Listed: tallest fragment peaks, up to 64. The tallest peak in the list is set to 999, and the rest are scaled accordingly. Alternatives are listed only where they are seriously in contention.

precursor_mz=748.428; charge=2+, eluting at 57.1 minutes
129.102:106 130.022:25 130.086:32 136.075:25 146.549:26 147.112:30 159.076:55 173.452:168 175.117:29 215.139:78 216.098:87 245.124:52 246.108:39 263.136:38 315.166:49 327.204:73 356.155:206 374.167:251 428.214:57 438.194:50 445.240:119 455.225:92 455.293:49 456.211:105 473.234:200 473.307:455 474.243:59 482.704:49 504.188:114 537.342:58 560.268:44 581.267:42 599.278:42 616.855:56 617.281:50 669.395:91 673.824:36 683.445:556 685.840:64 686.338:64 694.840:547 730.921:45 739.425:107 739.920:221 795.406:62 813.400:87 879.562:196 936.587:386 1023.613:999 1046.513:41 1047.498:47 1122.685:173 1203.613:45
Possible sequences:
- TGSQVSGPVPLPTKK [99%]
Modifications: none
Share of listed intensity explained: 73%
Bond coverage: 9 of 14
Neutral mass: 1494.841 Da
Residues the ladder does not order: T1-G2, P8-V9, P10-L11, P12-K14
Annotation:
- 129.102: y1-H2O
- 130.086: y1-NH3
- 147.112: y1
- 159.076: b2
- 216.098: int SQ
- 246.108: b3
- 315.166: int SQV
- 327.204: int PTK
- 356.155: b4-H2O
- 374.167: b4
- 445.240: a5
- 455.225: b5-H2O
- 455.293: y4-H2O
- 456.211: b5-NH3
- 473.234: b5
- 473.307: y4
- 560.268: b6
- 599.278: b7-H2O
- 617.281: b7
- 669.395: y13^2
- 683.445: y6
- 739.425: precursor-H2O^2
- 739.920: precursor-NH3^2
- 795.406: b9-H2O
- 813.400: b9
- 879.562: y8
- 936.587: y9
- 1023.613: y10
- 1122.685: y11

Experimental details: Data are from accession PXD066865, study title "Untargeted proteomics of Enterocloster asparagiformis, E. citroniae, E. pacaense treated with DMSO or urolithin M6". Experimental condition: material: cell lysate; treatment: vehicle (DMSO); time: 4 h. Digestion was done with trypsin. For these measurements the instrument was Orbitrap Fusion.